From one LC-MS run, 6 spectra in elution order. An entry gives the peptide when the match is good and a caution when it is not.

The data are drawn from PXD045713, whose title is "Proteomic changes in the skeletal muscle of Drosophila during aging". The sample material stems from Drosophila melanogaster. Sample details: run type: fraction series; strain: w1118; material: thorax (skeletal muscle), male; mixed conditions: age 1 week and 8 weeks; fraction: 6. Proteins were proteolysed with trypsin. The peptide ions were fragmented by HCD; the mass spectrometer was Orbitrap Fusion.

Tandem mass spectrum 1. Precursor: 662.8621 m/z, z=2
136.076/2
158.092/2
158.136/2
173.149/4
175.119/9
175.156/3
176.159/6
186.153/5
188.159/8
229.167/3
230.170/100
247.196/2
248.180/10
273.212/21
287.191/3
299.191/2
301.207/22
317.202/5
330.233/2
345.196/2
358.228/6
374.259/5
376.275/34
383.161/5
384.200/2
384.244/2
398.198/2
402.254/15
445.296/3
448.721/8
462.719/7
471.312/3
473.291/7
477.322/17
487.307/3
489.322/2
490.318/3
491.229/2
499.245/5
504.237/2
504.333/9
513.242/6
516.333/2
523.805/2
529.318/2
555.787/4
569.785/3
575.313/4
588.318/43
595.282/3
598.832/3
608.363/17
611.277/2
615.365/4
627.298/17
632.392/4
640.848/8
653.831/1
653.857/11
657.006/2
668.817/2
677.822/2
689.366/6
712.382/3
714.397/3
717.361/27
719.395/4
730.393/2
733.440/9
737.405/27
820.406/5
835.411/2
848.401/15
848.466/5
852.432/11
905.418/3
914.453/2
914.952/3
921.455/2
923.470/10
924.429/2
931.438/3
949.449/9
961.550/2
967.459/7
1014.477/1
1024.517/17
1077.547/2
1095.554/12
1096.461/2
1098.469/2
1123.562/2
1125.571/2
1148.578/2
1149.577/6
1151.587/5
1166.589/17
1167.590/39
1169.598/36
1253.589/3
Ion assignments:
- y(1), 376.275
- y(2), 477.322
- y(3), 608.363
- y(4), 737.405
- y(5), 852.432
- y(6), 923.470
- y(7), 1024.517
- b(1), 301.207
- b(2), 402.254
- b(3), 473.291
- b(4), 588.318
- b(5), 717.361
- b(6), 848.401
- b(7), 949.449
- y(4)-H2O, 719.395
- y(5)-NH3, 835.411
- b(2)-H2O, 384.244
- b(7)-H2O, 931.438
- a(1), 273.212
- a(2), 374.259
- a(3), 445.296
- a(5), 689.366
- a(6), 820.406
- a(7), 921.455
- p-H2O^2, 653.857
- tag ion, 230.170
Call: (tmt)-ATADEMTK(tmt)
ID confidence: 0.99
Formula: C50[13C]8H99N11[15N]2O19S; Calculated monoisotopic mass: 1323.7110 Da; Bonds covered: 7 of 7

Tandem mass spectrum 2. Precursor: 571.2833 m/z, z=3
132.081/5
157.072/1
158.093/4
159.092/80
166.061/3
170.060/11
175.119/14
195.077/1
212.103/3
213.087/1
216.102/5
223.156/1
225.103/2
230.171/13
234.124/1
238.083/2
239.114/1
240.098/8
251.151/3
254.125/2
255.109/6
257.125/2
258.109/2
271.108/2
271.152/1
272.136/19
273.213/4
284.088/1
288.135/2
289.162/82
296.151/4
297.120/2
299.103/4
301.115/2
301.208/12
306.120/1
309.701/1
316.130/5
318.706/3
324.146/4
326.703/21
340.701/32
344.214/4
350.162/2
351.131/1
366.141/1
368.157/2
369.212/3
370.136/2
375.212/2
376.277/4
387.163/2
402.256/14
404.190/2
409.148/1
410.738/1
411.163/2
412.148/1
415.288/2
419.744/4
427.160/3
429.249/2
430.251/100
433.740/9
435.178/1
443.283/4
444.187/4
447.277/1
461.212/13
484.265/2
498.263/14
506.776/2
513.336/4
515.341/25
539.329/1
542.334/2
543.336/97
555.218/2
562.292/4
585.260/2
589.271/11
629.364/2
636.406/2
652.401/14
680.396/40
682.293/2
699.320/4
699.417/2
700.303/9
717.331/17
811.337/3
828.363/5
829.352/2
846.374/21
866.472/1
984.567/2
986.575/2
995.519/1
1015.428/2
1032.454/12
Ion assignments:
- y(1), 175.119
- y(2), 289.162
- y(3), 404.190
- y(4), 461.212
- y(5), 589.271
- y(6), 717.331
- y(7), 846.374
- y(8), 1032.454
- y(9)^2, 585.260
- b(1), 301.208
- b(2), 430.251
- b(3), 543.336
- b(4), 680.396
- b(4)^2, 340.701
- b(5), 866.472
- b(5)^2, 433.740
- b(6), 995.519
- b(6)^2, 498.263
- b(7)^2, 562.292
- y(1)-NH3, 158.093
- y(2)-H2O, 271.152
- y(2)-NH3, 272.136
- y(3)-NH3, 387.163
- y(4)-NH3, 444.187
- y(6)-H2O, 699.320
- y(6)-NH3, 700.303
- y(6)-H2O^2, 350.162
- y(7)-H2O, 828.363
- y(7)-NH3, 829.352
- y(8)-NH3, 1015.428
- a(1), 273.213
- a(2), 402.256
- a(3), 515.341
- a(4), 652.401
- int IH-CO, 223.156
- int EQ-H2O, 240.098
- int IH, 251.151
- int QQ, 257.125
- int EQ, 258.109
- int WE-CO, 288.135
- int HW-CO, 296.151
- int QGD, 301.115
- int WE, 316.130
- int HW, 324.146
- immonium W, 159.092
- tag ion, 230.171
Call: (tmt)-AEIHWEQQGDNR
ID confidence: 0.99
Formula: C70[13C]4H111N22[15N]O24; Calculated monoisotopic mass: 1710.8277 Da; Bonds covered: 11 of 11

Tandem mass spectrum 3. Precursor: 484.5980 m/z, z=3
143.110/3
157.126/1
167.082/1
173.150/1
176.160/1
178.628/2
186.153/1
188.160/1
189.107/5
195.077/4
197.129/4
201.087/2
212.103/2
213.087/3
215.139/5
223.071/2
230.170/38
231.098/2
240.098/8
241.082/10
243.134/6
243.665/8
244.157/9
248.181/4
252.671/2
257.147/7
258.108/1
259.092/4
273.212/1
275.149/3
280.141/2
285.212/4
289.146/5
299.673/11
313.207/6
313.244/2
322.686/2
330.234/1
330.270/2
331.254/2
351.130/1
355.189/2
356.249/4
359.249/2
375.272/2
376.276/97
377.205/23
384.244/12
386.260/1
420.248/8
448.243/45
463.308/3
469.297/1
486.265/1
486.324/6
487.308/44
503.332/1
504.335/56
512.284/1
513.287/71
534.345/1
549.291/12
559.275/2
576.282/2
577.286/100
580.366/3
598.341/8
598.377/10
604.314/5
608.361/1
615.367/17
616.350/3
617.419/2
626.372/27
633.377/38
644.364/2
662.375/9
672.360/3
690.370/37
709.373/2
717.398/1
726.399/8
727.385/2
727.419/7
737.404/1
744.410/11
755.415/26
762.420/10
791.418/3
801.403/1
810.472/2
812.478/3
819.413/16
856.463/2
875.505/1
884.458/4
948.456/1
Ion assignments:
- y(1), 376.276
- y(2), 504.335
- y(2)^2, 252.671
- y(3), 633.377
- y(4), 762.420
- y(5), 875.505
- b(1), 377.205
- b(2), 448.243
- b(3), 577.286
- b(4), 690.370
- b(5), 819.413
- b(6), 948.456
- y(1)-NH3, 359.249
- y(2)-H2O, 486.324
- y(2)-NH3, 487.308
- y(2)-NH3^2, 244.157
- y(3)-H2O, 615.367
- y(3)-NH3, 616.350
- y(4)-H2O, 744.410
- b(2)-CH4SO, 384.244
- b(3)-CH4SO, 513.287
- b(3)-H2O, 559.275
- b(4)-CH4SO, 626.372
- b(4)-H2O, 672.360
- b(5)-CH4SO, 755.415
- b(5)-H2O, 801.403
- b(6)-CH4SO, 884.458
- a(2), 420.248
- a(3), 549.291
- a(4), 662.375
- a(5), 791.418
- p^2, 726.399
- int AE, 201.087
- int EL-CO, 215.139
- int EE-CO, 231.098
- int EQ-H2O, 240.098
- int EE-H2O, 241.082
- int EL, 243.134
- int EQ, 258.108
- int EE, 259.092
- tag ion, 230.170
Call: (tmt)-M(ox)AELEEQK(tmt)
ID confidence: 0.99
Formula: C56[13C]8H108N12[15N]2O21S; Calculated monoisotopic mass: 1450.7743 Da; Bonds covered: 7 of 7

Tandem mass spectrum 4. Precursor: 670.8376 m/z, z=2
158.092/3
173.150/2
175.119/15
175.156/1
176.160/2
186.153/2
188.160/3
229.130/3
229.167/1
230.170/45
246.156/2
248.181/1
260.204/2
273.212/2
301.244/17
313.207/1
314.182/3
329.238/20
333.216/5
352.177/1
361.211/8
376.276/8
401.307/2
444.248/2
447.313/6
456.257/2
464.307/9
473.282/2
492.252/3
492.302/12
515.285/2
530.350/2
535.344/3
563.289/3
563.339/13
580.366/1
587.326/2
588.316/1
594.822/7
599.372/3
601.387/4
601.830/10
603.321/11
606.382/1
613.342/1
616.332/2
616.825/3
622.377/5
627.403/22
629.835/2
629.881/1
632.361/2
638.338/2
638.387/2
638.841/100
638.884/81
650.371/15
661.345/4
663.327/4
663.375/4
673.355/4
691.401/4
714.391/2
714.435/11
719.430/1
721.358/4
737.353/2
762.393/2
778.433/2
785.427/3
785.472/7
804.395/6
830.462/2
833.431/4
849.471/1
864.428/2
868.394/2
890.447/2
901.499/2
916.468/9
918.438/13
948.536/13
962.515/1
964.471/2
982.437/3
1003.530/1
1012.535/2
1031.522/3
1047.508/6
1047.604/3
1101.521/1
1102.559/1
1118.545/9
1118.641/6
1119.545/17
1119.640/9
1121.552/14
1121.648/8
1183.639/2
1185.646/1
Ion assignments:
- y(1), 175.119
- y(2), 246.156
- y(4), 473.282
- y(6), 661.345
- y(7), 762.393
- y(8), 833.431
- b(1), 361.211
- b(5), 737.353
- b(6), 868.394
- b(7), 982.437
- y(1)-NH3, 158.092
- y(2)-NH3, 229.130
- y(4)-NH3, 456.257
- y(9)-CH4SO, 916.468
- b(2)-CH4SO, 444.248
- b(3)-CH4SO, 515.285
- b(4)-CH4SO, 616.332
- b(5)-CH4SO, 673.355
- b(6)-CH4SO, 804.395
- b(7)-CH4SO, 918.438
- b(8)-CH4SO, 1031.522
- b(9)-CH4SO, 1102.559
- a(1), 333.216
- p-CH4SO^2, 638.841
- tag ion, 230.170
Call: (tmt)-MM(ox)ATGMNIAR
ID confidence: 0.45
Runners-up: (tmt)-M(ox)MATGMNIAR - 0.40
Localization is not certain.
Probable co-eluting peptide: (tmt)-VYASPM(ox)AK(tmt) (2+), giving y(1) 376.276, y(2) 447.313, b(2) 492.302, b(3) 563.339, b(4) 650.371, y(4) 691.401, y(5) 778.433, y(6) 849.471, y(7) 1012.535

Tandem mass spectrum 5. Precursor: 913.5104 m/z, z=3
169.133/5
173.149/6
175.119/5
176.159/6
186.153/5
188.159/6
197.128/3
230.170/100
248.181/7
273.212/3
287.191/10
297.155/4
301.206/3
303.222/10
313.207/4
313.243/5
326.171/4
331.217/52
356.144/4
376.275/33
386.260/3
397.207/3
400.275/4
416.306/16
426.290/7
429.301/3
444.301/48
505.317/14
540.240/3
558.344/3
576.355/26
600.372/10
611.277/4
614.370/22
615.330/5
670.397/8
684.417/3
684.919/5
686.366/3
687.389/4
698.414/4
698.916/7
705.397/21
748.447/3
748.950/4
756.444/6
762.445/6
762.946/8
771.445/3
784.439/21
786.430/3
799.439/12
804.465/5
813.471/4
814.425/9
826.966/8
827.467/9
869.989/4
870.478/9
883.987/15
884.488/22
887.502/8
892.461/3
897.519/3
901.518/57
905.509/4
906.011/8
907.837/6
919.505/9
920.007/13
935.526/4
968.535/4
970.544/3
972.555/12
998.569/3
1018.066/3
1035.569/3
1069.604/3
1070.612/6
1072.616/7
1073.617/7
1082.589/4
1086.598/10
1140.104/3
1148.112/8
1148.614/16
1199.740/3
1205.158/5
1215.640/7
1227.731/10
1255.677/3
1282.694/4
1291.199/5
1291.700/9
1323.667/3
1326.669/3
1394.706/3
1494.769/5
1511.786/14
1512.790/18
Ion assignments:
- y(1), 376.275
- y(2), 505.317
- y(3), 576.355
- y(4), 705.397
- y(5), 804.465
- y(6), 901.518
- y(7), 972.555
- y(8), 1086.598
- y(9), 1215.640
- y(12), 1511.786
- y(14)^2, 970.544
- y(17)^2, 1148.112
- b(1), 331.217
- b(2), 444.301
- b(4), 670.397
- b(5), 799.439
- b(6), 870.478
- b(7), 1227.731
- b(7)^2, 614.370
- b(9)^2, 698.414
- b(10)^2, 762.445
- b(11)^2, 826.966
- b(12)^2, 883.987
- b(13)^2, 919.505
- y(3)-H2O, 558.344
- y(4)-H2O, 687.389
- y(6)-NH3, 884.488
- y(10)-NH3, 1326.669
- y(12)-NH3, 1494.769
- b(2)-H2O, 426.290
- a(1), 303.222
- a(2), 416.306
- a(5), 771.445
- a(7), 1199.740
- p-NH3^3, 907.837
- int PV-CO, 169.133
- int PV, 197.128
- int PAQ, 297.155
- int PVE, 326.171
- int PEE, 356.144
- int APVE, 397.207
- int AK(tmt), 429.301
- int PAQEN, 540.240
- int PAQENA, 611.277
- int PEEAK(tmt), 784.439
- tag ion, 230.170
- b(9)^2 isotope, 698.916
- b(10)^2 isotope, 762.946
- b(11)^2 isotope, 827.467
- b(13)^2 isotope, 920.007
- y(17)^2 isotope, 1148.614
- y(12) isotope, 1512.790
Call: (tmt)-TLPEEAK(tmt)PAQENAPVEAEK(tmt)
ID confidence: 0.99
Formula: C112[13C]12H203N26[15N]3O39; Calculated monoisotopic mass: 2737.5107 Da; Bonds covered: 16 of 18

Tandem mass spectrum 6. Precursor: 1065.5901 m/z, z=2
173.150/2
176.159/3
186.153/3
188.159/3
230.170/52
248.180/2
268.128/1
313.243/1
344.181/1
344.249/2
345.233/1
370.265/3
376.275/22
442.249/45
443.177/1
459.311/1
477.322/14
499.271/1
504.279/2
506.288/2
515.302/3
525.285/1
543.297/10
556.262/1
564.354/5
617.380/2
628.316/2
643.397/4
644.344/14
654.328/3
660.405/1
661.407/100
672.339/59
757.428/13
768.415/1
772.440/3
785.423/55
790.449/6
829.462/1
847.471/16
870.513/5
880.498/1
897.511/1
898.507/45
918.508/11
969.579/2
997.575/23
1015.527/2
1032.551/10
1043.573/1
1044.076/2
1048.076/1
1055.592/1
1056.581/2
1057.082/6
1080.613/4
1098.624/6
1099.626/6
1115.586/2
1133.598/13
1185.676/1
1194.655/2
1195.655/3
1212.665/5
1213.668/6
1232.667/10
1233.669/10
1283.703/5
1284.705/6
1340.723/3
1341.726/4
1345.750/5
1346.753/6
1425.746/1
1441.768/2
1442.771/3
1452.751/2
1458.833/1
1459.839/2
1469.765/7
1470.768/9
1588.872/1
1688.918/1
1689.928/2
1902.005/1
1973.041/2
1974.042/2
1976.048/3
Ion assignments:
- y(1), 376.275
- y(2), 477.322
- y(3), 564.354
- y(4), 661.407
- y(5), 790.449
- y(6), 847.471
- y(7), 918.508
- y(8), 1032.551
- y(9), 1133.598
- y(10), 1232.667
- y(11), 1345.750
- y(12), 1458.833
- y(14), 1688.918
- b(2), 442.249
- b(3), 543.297
- b(4), 672.339
- b(5), 785.423
- b(6), 898.507
- b(7), 997.575
- b(8), 1098.624
- b(9), 1212.665
- b(10), 1283.703
- b(11), 1340.723
- b(12), 1469.765
- y(2)-H2O, 459.311
- y(4)-H2O, 643.397
- y(5)-H2O, 772.440
- y(6)-H2O, 829.462
- y(8)-NH3, 1015.527
- y(9)-H2O, 1115.586
- b(3)-H2O, 525.285
- b(4)-H2O, 654.328
- b(6)-H2O, 880.498
- b(8)-H2O, 1080.613
- b(9)-H2O, 1194.655
- b(12)-NH3, 1452.751
- a(3), 515.302
- a(4), 644.344
- a(5), 757.428
- a(6), 870.513
- a(7), 969.579
- a(12), 1441.768
- p-H2O^2, 1056.581
- p-NH3^2, 1057.082
- int TEI, 344.181
- tag ion, 230.170
- b(8) isotope, 1099.626
- b(9)-H2O isotope, 1195.655
- b(9) isotope, 1213.668
- y(10) isotope, 1233.669
- b(10) isotope, 1284.705
- b(11) isotope, 1341.726
- y(11) isotope, 1346.753
- a(12) isotope, 1442.771
- y(12) isotope, 1459.839
- b(12) isotope, 1470.768
- y(14) isotope, 1689.928
Call: (tmt)-PDTEIIVTNAGEPSTK(tmt)
ID confidence: 0.99
Formula: C87[13C]8H158N20[15N]2O32; Calculated monoisotopic mass: 2129.1622 Da; Bonds covered: 14 of 15